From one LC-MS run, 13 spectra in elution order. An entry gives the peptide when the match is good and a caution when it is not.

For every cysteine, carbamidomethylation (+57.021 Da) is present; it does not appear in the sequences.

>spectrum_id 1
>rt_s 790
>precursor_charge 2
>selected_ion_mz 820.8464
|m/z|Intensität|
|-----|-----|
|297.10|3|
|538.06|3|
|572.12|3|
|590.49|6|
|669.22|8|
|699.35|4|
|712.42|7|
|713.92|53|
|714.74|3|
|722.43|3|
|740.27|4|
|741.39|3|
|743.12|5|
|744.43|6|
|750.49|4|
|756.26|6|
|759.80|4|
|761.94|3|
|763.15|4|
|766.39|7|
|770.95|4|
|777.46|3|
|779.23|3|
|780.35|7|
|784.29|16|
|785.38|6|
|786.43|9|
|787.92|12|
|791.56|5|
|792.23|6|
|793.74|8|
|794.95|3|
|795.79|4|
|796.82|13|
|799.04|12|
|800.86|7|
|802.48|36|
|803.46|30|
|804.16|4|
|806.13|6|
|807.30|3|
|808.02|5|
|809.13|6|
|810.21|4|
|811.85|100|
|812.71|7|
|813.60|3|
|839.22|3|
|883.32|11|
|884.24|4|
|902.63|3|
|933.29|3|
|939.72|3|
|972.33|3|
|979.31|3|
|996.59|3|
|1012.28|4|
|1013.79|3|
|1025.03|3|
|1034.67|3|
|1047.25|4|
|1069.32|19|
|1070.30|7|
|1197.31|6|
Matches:
  ENAEQGEVDMESHR[+10.0083] - near certain
Labelled peaks:
m/z 811.85: p-H2O++
m/z 1069.32: y9
m/z 784.29: y6
m/z 883.32: y7
m/z 669.22: y5
m/z 1070.30: y9 isotope
m/z 756.26: y13++
m/z 785.38: y6 isotope
m/z 1012.28: y8
m/z 884.24: y7 isotope
m/z 740.27: b7-H2O
m/z 572.12: b5
m/z 297.10: b3-H2O
m/z 972.33: b9
m/z 839.22: b8-H2O

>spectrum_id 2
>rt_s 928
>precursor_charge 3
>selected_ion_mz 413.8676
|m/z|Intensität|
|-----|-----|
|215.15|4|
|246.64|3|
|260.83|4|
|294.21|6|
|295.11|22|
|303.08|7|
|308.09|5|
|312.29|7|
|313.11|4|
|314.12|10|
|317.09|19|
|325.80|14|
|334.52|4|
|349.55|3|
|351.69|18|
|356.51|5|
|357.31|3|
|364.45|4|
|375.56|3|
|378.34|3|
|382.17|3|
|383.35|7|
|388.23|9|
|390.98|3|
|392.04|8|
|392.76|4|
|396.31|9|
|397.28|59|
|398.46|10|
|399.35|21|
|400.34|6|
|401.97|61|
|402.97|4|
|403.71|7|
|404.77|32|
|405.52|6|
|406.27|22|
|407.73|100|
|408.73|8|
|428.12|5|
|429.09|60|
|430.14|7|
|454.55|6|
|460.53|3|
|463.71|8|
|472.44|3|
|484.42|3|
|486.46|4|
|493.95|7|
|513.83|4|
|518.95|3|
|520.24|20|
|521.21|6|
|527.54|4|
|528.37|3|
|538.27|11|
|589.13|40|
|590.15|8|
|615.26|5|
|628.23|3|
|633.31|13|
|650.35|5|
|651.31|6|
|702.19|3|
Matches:
  ER[+10.0083]LELCDER[+10.0083] - near certain
Labelled peaks:
m/z 429.09: y3
m/z 397.28: b6-H2O++
m/z 589.13: y4
m/z 406.27: b6++
m/z 295.11: y4++
m/z 317.09: b5-H2O++
m/z 351.69: y5++
m/z 633.31: b5-H2O
m/z 538.27: b4
m/z 314.12: y2
m/z 463.71: b7++ or y7-H2O++
m/z 590.15: y4 isotope
m/z 430.14: y3 isotope
m/z 651.31: b5
m/z 702.19: y5

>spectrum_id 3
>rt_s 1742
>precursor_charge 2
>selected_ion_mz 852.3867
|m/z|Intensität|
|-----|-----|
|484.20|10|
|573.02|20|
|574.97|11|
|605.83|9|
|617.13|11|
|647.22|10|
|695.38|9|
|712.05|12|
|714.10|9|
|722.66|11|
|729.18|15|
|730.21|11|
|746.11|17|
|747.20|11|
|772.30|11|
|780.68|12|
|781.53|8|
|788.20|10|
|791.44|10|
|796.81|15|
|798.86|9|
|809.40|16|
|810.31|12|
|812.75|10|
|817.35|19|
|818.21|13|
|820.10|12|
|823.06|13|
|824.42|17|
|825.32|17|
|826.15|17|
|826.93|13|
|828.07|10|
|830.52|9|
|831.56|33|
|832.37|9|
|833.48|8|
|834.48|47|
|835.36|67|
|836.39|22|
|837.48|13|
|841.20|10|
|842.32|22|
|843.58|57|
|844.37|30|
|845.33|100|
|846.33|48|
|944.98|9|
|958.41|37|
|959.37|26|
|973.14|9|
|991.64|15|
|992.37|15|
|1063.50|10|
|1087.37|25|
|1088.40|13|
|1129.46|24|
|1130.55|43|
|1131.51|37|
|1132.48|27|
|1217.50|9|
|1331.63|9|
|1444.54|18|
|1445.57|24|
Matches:
  MQNNEELPTYEEAK[+8.0142] - very likely
Labelled peaks:
m/z 845.33: y7
m/z 843.58: p-H2O++
m/z 846.33: y7 isotope
m/z 958.41: y8
m/z 959.37: y8 isotope
m/z 1087.37: y9
m/z 842.32: b7-NH3
m/z 1444.54: y12
m/z 746.11: b6
m/z 729.18: b6-NH3
m/z 1088.40: y9 isotope
m/z 617.13: b5
m/z 747.20: b6 isotope
m/z 647.22: y5
m/z 484.20: y4
m/z 841.20: b7-H2O

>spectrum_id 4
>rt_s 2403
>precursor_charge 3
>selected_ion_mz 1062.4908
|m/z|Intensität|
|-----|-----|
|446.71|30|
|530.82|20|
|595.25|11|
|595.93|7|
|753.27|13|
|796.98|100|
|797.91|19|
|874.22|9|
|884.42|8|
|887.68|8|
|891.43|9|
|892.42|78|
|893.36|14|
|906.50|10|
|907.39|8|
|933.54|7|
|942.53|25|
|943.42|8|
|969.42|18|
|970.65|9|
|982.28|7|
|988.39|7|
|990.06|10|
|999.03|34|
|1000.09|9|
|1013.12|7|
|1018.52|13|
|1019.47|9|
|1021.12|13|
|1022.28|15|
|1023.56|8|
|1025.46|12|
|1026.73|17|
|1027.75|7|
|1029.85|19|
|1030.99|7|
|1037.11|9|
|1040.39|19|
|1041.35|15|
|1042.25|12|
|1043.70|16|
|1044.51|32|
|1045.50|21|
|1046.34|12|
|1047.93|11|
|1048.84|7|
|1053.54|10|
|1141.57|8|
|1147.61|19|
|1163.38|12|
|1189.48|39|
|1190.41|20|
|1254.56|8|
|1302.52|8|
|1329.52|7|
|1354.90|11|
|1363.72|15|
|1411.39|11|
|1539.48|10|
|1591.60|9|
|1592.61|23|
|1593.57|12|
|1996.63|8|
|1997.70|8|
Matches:
  GEGESPPVNGTDEAAGATGDAIEPAPPSQGAEAK[+8.0142] - very likely
Labelled peaks:
m/z 892.42: y9
m/z 1189.48: y12
m/z 999.03: b22++
m/z 446.71: y9++
m/z 942.53: b21++
m/z 530.82: y11++
m/z 1190.41: y12 isotope
m/z 1147.61: b25++
m/z 1363.72: y29++
m/z 893.36: y9 isotope
m/z 753.27: b8
m/z 1025.46: b11
m/z 595.25: y12++
m/z 1411.39: b15
m/z 1539.48: b17
m/z 990.06: b22-H2O++
m/z 1023.56: y22++
m/z 1302.52: y13
m/z 1997.70: b22 isotope
m/z 1996.63: b22
m/z 933.54: b21-H2O++

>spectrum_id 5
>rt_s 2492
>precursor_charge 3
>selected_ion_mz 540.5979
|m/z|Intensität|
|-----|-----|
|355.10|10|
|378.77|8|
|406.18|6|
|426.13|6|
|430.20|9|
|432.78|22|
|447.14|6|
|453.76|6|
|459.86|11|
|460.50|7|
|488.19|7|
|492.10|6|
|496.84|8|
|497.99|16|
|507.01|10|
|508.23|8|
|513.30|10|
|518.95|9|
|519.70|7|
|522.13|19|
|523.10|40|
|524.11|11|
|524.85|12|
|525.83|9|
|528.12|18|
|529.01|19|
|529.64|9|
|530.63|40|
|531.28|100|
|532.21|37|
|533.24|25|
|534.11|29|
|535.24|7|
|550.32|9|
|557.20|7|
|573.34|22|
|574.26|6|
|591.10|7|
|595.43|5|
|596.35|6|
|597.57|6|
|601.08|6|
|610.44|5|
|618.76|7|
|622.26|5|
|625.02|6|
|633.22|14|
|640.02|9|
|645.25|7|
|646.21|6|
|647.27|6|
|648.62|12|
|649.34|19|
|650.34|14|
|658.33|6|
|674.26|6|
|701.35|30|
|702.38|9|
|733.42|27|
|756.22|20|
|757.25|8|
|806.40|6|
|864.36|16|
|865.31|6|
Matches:
  AGPESDAQYQFTGIK[+8.0142] - near certain
Labelled peaks:
m/z 701.35: y6
m/z 733.42: b14++
m/z 432.78: y7++
m/z 573.34: y5
m/z 756.22: b8
m/z 864.36: y7
m/z 633.22: y11++
m/z 355.10: b4
m/z 702.38: y6 isotope
m/z 378.77: b8++
m/z 757.25: b8 isotope
m/z 496.84: y8++
m/z 557.20: b6
m/z 865.31: y7 isotope
m/z 574.26: y5 isotope

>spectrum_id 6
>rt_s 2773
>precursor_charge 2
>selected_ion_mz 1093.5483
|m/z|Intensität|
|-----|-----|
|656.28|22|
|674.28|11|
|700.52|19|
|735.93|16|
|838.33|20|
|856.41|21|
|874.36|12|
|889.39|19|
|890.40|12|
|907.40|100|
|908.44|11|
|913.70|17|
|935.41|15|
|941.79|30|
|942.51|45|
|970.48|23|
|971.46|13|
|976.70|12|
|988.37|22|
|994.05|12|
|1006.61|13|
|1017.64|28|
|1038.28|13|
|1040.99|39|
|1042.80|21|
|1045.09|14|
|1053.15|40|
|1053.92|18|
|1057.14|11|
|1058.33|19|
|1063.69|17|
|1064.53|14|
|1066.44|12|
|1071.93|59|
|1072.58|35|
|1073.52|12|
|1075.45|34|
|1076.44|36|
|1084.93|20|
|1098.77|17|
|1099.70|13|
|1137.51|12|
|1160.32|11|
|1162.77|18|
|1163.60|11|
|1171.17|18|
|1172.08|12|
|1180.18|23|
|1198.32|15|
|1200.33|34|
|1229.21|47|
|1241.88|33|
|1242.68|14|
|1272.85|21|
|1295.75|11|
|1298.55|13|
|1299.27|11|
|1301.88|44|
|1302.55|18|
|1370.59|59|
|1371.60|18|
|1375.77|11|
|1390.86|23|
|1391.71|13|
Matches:
  [+43.0058]-CENIQKPLSSVQENIQQK - long shot
Labelled peaks:
m/z 1370.59: y12
m/z 1200.33: b10
m/z 1371.60: y12 isotope

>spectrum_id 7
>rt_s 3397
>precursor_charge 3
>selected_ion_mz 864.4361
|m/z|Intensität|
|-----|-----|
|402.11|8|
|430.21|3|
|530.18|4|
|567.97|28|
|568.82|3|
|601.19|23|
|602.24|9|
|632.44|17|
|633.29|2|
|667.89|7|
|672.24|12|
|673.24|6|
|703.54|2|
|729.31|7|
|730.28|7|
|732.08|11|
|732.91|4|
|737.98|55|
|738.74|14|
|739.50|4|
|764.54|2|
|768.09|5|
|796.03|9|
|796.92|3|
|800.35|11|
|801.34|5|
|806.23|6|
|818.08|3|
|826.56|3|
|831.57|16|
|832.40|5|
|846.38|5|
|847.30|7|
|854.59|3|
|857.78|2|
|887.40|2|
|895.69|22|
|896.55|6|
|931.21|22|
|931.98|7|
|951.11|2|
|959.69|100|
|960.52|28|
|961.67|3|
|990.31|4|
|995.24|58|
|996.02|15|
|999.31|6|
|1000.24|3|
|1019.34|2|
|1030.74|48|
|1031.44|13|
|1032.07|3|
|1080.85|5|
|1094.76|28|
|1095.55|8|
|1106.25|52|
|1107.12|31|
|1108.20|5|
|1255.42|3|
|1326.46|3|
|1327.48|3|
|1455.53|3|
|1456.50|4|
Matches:
  [+28.0313]-M[+15.9949]DLQAAGAQAQGAAEPSRGPPLPSAR - very likely
Labelled peaks:
m/z 959.69: y20++
m/z 995.24: y21++
m/z 1030.74: y22++
m/z 567.97: y11++
m/z 1094.76: y23++
m/z 895.69: y18++
m/z 931.21: y19++
m/z 632.44: y12++
m/z 831.57: y17++
m/z 732.08: y15++
m/z 796.03: y16++
m/z 729.31: b15++
m/z 667.89: y13++
m/z 430.21: y4

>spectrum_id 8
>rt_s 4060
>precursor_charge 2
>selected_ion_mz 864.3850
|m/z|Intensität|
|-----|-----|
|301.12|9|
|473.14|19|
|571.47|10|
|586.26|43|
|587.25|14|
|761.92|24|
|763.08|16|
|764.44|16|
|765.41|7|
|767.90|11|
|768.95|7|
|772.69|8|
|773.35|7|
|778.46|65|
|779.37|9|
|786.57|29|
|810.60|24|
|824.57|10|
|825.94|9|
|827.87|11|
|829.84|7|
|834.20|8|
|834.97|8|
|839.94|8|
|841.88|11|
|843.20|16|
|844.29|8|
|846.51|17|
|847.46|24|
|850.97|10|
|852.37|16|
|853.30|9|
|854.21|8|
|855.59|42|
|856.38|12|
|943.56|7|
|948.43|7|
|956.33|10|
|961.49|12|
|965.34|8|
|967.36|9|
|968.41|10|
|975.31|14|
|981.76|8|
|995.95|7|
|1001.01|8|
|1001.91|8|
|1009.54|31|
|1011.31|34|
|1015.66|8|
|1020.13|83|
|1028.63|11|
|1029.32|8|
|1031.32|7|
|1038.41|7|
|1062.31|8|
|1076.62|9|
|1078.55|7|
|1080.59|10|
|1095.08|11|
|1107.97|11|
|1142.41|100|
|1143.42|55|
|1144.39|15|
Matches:
  [+43.0058]-EWNLPPNAPACMER - very likely
Labelled peaks:
m/z 1142.41: y10
m/z 778.46: y13++
m/z 1143.42: y10 isotope
m/z 586.26: b4
m/z 855.59: p-H2O++
m/z 473.14: b3
m/z 587.25: b4 isotope
m/z 834.20: y7
m/z 965.34: b8
m/z 1062.31: b9

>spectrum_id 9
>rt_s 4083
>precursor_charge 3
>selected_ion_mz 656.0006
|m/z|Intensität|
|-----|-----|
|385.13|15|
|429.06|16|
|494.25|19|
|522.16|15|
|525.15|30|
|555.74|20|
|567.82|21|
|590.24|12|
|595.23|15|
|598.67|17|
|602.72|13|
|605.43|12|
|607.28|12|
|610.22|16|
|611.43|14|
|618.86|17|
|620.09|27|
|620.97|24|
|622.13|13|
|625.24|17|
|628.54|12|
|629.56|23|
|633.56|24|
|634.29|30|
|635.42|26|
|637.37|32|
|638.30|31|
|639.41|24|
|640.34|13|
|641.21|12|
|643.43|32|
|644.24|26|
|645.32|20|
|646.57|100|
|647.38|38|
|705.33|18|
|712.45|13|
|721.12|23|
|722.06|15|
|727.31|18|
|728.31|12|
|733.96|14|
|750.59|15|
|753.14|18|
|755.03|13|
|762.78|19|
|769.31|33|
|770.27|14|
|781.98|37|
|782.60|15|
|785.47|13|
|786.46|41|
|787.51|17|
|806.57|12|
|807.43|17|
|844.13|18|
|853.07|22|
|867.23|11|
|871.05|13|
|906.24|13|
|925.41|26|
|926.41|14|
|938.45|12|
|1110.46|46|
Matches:
  DTLVQGLNEAGDDLEAVAK[+8.0142] - likely
Labelled peaks:
m/z 769.31: y15++
m/z 525.15: y5
m/z 925.41: y9
m/z 705.33: y14++
m/z 727.31: b7
m/z 429.06: b4
m/z 926.41: y9 isotope
m/z 871.05: b17++
m/z 607.28: b12++

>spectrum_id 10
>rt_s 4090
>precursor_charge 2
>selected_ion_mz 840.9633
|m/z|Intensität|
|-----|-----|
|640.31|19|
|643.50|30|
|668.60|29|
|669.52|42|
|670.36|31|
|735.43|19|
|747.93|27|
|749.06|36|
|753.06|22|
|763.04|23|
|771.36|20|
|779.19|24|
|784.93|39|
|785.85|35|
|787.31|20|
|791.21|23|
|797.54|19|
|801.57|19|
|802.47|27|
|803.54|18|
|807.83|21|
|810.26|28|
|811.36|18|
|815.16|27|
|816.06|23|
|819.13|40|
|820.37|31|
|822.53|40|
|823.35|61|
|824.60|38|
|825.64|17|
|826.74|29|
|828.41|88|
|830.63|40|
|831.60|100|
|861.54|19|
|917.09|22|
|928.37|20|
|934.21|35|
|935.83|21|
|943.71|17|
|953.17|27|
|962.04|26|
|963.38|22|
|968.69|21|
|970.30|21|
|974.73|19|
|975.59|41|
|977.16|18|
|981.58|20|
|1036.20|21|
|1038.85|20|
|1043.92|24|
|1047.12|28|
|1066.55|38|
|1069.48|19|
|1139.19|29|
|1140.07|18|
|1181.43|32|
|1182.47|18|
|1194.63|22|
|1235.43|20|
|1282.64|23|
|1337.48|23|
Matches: not identified

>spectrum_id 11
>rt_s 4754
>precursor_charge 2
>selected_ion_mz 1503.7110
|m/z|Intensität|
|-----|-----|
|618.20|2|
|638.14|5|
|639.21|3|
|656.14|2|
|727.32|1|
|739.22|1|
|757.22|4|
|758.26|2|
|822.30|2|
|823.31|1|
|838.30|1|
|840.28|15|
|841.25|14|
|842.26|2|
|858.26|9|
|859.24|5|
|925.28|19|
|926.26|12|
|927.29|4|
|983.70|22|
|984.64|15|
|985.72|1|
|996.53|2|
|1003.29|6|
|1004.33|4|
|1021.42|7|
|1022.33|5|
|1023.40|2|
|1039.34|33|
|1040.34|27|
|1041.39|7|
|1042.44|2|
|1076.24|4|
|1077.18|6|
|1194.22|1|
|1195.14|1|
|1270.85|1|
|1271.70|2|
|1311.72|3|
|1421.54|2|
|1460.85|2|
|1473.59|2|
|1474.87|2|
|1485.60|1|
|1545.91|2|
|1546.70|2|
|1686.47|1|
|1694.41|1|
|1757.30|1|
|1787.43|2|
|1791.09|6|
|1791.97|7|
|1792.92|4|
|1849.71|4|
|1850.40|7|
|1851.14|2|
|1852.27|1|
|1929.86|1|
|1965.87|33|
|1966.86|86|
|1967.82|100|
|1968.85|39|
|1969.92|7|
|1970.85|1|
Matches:
  CHM[+15.9949]SCPHLSPSKSLINREEQWVHR as its M+2 isotope - toss-up
Labelled peaks:
m/z 1039.34: b8
m/z 1965.87: y16
m/z 1040.34: b8 isotope
m/z 983.70: y16++ or y7
m/z 1021.42: b8-H2O
m/z 1022.33: b8-H2O isotope
m/z 1271.70: y21-H2O++

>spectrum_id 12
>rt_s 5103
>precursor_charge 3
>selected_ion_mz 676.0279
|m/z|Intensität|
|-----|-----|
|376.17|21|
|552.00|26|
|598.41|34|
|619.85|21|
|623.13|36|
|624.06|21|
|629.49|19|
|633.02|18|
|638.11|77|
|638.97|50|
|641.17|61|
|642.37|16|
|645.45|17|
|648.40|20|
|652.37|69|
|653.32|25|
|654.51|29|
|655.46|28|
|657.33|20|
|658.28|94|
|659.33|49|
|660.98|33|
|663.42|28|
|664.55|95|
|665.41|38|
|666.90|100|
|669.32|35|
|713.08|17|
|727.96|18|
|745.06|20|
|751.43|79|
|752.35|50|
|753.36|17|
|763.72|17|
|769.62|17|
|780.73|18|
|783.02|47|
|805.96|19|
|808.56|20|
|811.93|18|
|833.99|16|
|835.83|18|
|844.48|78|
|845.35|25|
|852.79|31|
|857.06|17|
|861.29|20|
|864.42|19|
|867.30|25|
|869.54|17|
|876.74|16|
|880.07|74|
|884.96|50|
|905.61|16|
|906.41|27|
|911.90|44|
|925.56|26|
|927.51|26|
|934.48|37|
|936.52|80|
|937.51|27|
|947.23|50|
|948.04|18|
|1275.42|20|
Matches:
  GTVGFSGAELENLVNQAALK[+8.0142] - very likely
Labelled peaks:
m/z 936.52: b19++
m/z 751.43: y7
m/z 844.48: b17++
m/z 638.11: b13++
m/z 880.07: b18++
m/z 652.37: y6
m/z 752.35: y7 isotope
m/z 884.96: y17++
m/z 783.02: y15++
m/z 934.48: y18++
m/z 927.51: b19-H2O++
m/z 653.32: y6 isotope
m/z 745.06: b15++
m/z 864.42: y8
m/z 629.49: b13-H2O++

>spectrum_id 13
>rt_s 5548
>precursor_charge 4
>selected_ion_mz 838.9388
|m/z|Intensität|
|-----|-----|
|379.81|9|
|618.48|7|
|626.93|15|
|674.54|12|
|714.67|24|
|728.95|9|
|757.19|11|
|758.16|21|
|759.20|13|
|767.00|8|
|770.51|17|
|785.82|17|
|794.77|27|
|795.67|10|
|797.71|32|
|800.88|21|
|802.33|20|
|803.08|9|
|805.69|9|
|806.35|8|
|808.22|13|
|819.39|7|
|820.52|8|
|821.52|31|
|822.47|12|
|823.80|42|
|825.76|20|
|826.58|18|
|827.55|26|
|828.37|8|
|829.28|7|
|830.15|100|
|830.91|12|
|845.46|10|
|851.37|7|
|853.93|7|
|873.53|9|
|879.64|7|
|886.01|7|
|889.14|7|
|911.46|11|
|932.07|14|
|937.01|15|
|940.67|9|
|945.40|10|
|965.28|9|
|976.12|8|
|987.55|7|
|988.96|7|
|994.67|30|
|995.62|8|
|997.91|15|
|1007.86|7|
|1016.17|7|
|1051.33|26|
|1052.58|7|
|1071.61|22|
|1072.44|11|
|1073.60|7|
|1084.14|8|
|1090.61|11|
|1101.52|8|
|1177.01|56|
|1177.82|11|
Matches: no reliable match

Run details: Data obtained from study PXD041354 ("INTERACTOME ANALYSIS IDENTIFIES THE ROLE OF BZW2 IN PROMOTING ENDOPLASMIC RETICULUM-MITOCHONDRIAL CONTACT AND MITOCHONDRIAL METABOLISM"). The sample was sourced from Homo sapiens. Sample details: strain: HEK293; material: cells; genotype: stable BZW2 expression; extract: anti-FLAG immunoprecipitation. The proteins underwent trypsin digestion. The measurements used Orbitrap Fusion as the mass spectrometer and CID for fragmentation. Fragment masses are of low resolution, good to about 0.5 m/z.